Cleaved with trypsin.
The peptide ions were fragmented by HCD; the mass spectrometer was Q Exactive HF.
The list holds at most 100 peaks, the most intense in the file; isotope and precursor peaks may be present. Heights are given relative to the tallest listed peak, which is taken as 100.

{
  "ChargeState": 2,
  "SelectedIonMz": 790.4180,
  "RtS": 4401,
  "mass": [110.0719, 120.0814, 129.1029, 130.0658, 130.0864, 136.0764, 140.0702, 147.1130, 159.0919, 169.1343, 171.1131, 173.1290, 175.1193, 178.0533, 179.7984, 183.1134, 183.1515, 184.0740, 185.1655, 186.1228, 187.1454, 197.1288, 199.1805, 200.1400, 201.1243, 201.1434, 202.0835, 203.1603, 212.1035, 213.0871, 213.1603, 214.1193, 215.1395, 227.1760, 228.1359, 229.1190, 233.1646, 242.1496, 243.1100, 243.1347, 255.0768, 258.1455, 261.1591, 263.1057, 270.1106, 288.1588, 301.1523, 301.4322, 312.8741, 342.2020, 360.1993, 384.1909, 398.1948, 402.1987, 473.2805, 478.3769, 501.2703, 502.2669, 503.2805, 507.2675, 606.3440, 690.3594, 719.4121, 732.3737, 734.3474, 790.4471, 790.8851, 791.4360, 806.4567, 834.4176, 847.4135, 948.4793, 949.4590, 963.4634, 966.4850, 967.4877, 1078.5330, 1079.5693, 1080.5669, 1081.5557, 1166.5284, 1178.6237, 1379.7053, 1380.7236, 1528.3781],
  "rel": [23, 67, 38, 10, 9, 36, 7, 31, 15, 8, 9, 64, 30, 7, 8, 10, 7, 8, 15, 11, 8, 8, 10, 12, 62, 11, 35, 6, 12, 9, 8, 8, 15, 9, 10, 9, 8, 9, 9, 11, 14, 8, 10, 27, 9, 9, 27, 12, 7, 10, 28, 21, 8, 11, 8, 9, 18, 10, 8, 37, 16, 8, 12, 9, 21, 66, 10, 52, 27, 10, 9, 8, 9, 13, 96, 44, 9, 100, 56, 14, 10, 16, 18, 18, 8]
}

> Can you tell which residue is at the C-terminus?
R, arginine.

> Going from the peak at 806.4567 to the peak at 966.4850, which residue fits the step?
A gap of 160.0283 fits cysteine (C) with carbamidomethylation, residue mass 160.0306.

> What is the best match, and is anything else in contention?
TVSNVIC[Carbamidomethyl]SLVFGQR
ID confidence: 99%

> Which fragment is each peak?
120.0814 = immonium F, 173.1290 = a2, 175.1193 = y1, 183.1134 = b2-H2O, 184.0740 = internal-SN-H2O, 185.1655 = internal-VI-CO, 186.1228 = internal-NV-CO, 201.1243 = b2, 202.0835 = internal-SN, 213.1603 = internal-VI, 214.1193 = internal-NV, 288.1588 = b3, 301.1523 = internal-VSN, 360.1993 = y3, 384.1909 = b4-H2O, 402.1987 = b4, 501.2703 = b5, 507.2675 = y4, 606.3440 = y5, 690.3594 = y12 2+, 719.4121 = y6, 806.4567 = y7, 948.4793 = y8-H2O, 949.4590 = y8-NH3, 966.4850 = y8, 967.4877 = y8 isotope, 1079.5693 = y9, 1080.5669 = y9 isotope, 1178.6237 = y10, 1379.7053 = y12

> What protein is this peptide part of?
Cytochrome P450 2Y3 (cyp2y3, Q4VBR9), residues 174 to 187.

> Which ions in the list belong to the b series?
b2, b3, b4 and b5.

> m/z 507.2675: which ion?
m/z 507.2675 represents y4, namely the last 4 residues (FGQR), charge 1+.